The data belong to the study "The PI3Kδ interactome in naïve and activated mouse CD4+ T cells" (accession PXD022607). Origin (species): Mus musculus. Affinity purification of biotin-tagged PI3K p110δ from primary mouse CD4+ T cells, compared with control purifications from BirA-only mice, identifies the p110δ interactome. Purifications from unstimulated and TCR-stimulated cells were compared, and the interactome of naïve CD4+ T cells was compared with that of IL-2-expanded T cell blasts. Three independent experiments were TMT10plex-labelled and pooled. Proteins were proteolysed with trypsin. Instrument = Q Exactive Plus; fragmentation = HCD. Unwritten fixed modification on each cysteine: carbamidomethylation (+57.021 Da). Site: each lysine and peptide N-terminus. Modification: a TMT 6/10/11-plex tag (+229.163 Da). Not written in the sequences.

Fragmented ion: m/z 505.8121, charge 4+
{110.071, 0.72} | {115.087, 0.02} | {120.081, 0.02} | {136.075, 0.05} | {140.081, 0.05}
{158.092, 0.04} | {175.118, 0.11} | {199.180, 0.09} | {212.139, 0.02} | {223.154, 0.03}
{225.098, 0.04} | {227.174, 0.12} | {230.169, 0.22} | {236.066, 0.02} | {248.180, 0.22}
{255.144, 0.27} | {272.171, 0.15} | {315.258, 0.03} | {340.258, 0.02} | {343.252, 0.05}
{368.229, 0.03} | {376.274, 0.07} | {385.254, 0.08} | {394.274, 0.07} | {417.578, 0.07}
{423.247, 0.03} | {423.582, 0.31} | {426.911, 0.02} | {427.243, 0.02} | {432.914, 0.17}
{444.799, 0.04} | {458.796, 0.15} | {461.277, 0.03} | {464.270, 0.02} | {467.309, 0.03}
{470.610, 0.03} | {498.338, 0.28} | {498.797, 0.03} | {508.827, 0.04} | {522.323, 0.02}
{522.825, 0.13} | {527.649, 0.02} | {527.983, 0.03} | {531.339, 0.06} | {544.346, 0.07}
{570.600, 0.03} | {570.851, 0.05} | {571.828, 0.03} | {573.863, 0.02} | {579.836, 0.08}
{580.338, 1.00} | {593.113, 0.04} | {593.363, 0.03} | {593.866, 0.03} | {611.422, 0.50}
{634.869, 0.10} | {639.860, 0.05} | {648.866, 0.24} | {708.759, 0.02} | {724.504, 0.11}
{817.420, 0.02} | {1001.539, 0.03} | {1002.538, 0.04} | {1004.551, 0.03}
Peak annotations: 175.118 (y1), 272.171 (y2), 385.254 (y3), 498.338 (y4), 611.422 (y5), 724.504 (y6), 343.252 (b1), 394.274 (b3²⁺), 458.796 (b4²⁺), 522.825 (b5²⁺), 580.338 (b6²⁺), 648.866 (b7²⁺), 432.914 (b7³⁺), 470.610 (b8³⁺), 158.092 (y1-NH3), 255.144 (y2-NH3), 368.229 (y3-NH3), 571.828 (b6-NH3²⁺), 639.860 (b7-H2O²⁺), 315.258 (a1), 199.180 (internal-II-CO), 227.174 (internal-II), 340.258 (internal-III), 110.071 (Imm-H), 230.169 (intact tag)
Call: ISKEQDHIIIIPR, near certain
Formula: C86[13C]8H160N22[15N]2O24
Matched intensity: 71%
Bonds covered: 11 of 12
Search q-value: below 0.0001
Source protein: Gamma-adducin (Add3, Q9QYB5)
Protein positions: 165-177